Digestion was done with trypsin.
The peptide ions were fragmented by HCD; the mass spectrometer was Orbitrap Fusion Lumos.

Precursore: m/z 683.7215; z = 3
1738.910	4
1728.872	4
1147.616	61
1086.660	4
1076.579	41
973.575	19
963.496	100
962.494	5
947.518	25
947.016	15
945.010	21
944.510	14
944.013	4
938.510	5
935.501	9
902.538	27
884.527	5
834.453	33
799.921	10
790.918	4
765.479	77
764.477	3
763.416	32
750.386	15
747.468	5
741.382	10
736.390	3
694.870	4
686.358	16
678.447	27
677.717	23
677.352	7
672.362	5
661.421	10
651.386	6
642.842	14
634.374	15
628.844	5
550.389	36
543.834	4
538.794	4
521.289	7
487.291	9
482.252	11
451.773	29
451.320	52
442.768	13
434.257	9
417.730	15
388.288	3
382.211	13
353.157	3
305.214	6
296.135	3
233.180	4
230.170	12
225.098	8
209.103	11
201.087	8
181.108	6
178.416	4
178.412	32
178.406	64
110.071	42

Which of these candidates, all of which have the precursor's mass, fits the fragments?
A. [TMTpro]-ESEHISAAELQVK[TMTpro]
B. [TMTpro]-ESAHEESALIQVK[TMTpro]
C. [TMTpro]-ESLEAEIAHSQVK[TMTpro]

Candidate C.

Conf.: confident, 99%
Peaks accounted for: b_6 at 963.496 | y_4 at 765.479 | b_8 at 1147.616 | y_1 at 451.320 | imm. H at 110.071 | b_7 at 1076.579 | y_2 at 550.389 | b_5 at 834.453 | b_4 at 763.416 | y_5(2+) at 451.773 | y_3 at 678.447 | y_5 at 902.538 | precursor-H2O(3+) at 677.717 | y_6 at 973.575 | b_10(2+) at 686.358 | b_3 at 634.374 | b_11(2+) at 750.386 | b_9(2+) at 642.842 | y_5-H2O(2+) at 442.768 | internal AH at 209.103 | y_3-NH3 at 661.421 | b_11-H2O(2+) at 741.382 | b_12(2+) at 799.921 | a_6 at 935.501 | b_1 at 434.257 | y_6(2+) at 487.291 | internal HS at 225.098 | internal EA at 201.087 | b_2 at 521.289 | b_10-H2O(2+) at 677.352 | intact tag at 305.214 | internal AH-CO at 181.108 | y_4-H2O at 747.468 | y_5-H2O at 884.527 | y_7 at 1086.660 | b_12-H2O(2+) at 790.918 | y_7(2+) at 543.834 | internal AHS at 296.135 | internal HSQ at 353.157